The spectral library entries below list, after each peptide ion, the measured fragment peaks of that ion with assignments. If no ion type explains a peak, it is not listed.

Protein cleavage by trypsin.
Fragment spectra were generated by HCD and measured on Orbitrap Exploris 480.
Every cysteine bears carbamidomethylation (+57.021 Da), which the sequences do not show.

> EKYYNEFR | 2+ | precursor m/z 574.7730
102.055 = 175 [a1]
120.081 = 345 [immonium F]
136.076 = 376 [immonium Y]
175.119 = 292 [y1]
240.134 = 418 [b2-H2O]
322.187 = 191 [y2]
421.209 = 110 [b3]
565.272 = 207 [y4]
565.767 = 344 [prec-H2O++]
728.333 = 417 [y5]
891.400 = 1000 [y6]
1002.476 = 205 [y7-NH3]
Reliability: 0.98